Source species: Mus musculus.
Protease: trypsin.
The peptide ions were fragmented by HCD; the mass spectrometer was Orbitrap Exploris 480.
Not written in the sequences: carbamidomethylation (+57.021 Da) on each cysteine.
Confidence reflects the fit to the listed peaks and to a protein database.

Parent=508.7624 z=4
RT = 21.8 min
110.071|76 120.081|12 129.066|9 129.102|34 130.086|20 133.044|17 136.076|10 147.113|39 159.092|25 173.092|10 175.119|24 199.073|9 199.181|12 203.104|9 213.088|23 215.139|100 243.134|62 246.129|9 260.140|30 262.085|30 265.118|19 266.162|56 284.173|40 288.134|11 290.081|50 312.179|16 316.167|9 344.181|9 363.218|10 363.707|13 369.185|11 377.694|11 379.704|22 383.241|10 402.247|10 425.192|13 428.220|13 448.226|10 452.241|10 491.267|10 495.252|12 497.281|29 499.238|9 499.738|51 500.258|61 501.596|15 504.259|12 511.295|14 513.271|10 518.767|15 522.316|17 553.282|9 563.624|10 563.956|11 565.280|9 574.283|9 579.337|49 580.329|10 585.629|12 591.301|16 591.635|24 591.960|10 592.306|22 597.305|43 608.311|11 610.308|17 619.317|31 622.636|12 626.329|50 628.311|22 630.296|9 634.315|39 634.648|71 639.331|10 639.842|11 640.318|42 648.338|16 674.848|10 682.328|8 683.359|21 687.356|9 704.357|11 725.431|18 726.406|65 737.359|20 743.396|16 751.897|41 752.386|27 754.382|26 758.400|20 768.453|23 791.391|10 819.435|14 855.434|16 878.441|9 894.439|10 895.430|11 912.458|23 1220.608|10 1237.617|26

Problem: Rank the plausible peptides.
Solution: IETWHKPDLGTQENVHK
Match confidence: 0.99

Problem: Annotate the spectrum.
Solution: immonium H at 110.071, y1-H2O at 129.102, y1-NH3 at 130.086, y1 at 147.113, immonium W at 159.092, internal PD at 213.088, a2 at 215.139, b2 at 243.134, internal TW-CO at 260.140, y2-H2O at 266.162, y2 at 284.173, internal TW at 288.134, b3 at 344.181, y6-NH3²⁺ at 369.185, y6²⁺ at 377.694, y3 at 383.241, internal TWH at 425.192, y7²⁺ at 428.220, internal WHK at 452.241, b8-H2O²⁺ at 495.252, y4 at 497.281, y13³⁺ at 501.596, b8²⁺ at 504.259, y9²⁺ at 513.271, y14³⁺ at 563.624, y14³⁺ M+1 at 563.956, y15³⁺ at 597.305, y5-H2O at 608.311, y11-H2O²⁺ at 610.308, y11²⁺ at 619.317, y5 at 626.329, y16³⁺ at 640.318, y12-NH3²⁺ at 674.848, y12²⁺ at 683.359, y6-NH3 at 737.359, y13²⁺ at 751.897, y6 at 754.382, y7 at 855.434, y8-H2O at 894.439, y8-NH3 at 895.430, y8 at 912.458, y11-NH3 at 1220.608, y11 at 1237.617

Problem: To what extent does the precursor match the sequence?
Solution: The error is +1.5 ppm relative to the theoretical m/z of 508.7616.

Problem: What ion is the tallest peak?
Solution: The peak at m/z 215.139 comes from a2, that is, the first 2 residues (IE), charge 1+, minus CO.

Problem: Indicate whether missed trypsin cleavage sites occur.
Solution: Missed cleavages: none.